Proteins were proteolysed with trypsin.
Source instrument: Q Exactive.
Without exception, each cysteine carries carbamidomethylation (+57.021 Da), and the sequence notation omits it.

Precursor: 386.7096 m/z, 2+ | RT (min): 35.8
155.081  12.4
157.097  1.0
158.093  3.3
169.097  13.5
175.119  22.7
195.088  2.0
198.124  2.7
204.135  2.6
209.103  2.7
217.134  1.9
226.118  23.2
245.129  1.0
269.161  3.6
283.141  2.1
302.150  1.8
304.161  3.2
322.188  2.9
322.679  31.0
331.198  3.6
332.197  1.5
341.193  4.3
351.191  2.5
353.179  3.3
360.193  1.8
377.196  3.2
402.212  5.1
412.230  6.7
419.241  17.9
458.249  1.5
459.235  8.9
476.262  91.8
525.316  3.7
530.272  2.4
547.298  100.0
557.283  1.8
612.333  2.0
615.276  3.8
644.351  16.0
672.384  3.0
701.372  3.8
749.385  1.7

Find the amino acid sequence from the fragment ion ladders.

The precursor ion at m/z 386.7096 carries charge 2+, so its neutral mass is 771.405 Da.

y ions: C-terminus first, starting mass water plus a proton (19.018):
y1 175.119: +156.101 = R
y2 322.188: +147.069 = F
y3 419.241: +97.053 = P
y4 476.262: +57.021 = G
y5 547.298: +71.036 = A
y6 644.351: +97.053 = P
y7 701.372: +57.021 = G
Step from the last y ion to MH+: 71.04 = A

Record: peptide AGPAGPFR, matched; mass 771.403 Da, calculated.

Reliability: high, 99%
Fragment assignments:
y1: 175.12
y2: 322.19
y3: 419.24
y4: 476.26
y5: 547.30
y6: 644.35
y6++: 322.68
y7: 701.37
y7++: 351.19
b3: 226.12
y1-NH3: 158.09
y3-NH3: 402.21
y4-H2O: 458.25
y4-NH3: 459.24
y5-NH3: 530.27
a3: 198.12
GP internal: 155.08
PA internal: 169.10
PF-CO internal: 217.13
PF internal: 245.13
GPAG internal: 283.14
GPF internal: 302.15